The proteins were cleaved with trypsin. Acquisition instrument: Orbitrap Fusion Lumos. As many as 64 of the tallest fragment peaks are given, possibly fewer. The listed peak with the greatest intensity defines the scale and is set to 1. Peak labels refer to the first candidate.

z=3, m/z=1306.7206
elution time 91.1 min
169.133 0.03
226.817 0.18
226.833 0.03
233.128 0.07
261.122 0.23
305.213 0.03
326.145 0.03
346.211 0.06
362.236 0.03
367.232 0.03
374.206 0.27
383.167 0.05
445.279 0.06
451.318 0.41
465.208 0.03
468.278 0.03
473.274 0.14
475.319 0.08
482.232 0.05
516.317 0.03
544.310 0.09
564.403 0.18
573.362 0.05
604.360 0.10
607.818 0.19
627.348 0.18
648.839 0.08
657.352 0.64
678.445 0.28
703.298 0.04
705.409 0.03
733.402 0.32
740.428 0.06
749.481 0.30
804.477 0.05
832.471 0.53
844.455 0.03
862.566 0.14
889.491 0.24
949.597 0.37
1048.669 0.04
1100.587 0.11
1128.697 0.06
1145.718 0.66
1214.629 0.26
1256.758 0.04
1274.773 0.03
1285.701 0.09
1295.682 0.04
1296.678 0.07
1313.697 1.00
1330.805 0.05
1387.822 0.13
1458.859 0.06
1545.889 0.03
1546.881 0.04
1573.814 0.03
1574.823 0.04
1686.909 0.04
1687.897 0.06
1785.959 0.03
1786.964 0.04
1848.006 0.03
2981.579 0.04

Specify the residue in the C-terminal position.
That is lysine (K).

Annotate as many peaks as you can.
{"451.318": "y1", "564.403": "y2", "678.445": "y3", "749.481": "y4", "862.566": "y5", "949.597": "y6", "1048.669": "y7", "1145.718": "y8", "573.362": "y8++", "1330.805": "y10", "1387.822": "y11", "1458.859": "y12", "1545.889": "y13", "1848.006": "y16", "362.236": "b1", "475.319": "b2", "604.360": "b3", "733.402": "b4", "832.471": "b5", "889.491": "b6", "1100.587": "b8", "1214.629": "b9", "1313.697": "b10", "1573.814": "b12", "1686.909": "b13", "1785.959": "b14", "1128.697": "y8-NH3", "1256.758": "y9-NH3", "1295.682": "b10-H2O", "1296.678": "b10-NH3", "705.409": "a4", "804.477": "a5", "1285.701": "a10", "233.128": "internal PY-CO", "261.122": "internal PY", "326.145": "internal PNN", "374.206": "internal PYI", "383.167": "internal GPNN", "468.278": "internal PVSLA", "473.274": "internal VPYI", "544.310": "internal PYIVA", "305.213": "whole tag", "1546.881": "y13 iso1", "1574.823": "b12 iso1", "1786.964": "b14 iso1"}

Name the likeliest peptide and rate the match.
{"[+304.2071]-GIEEVGPNNVPYIVATITSNSAGGQPVSLANLK[+304.2071]": 0.99}

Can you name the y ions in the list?
y1, y2, y3, y4, y5, y6, y7, y8, y10, y11, y12, y13 and y16.

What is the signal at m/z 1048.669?
You are looking at y7 at m/z 1048.669, which corresponds to the last 7 residues (VSLANLK), charge 1+.

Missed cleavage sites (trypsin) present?
The peptide contains none.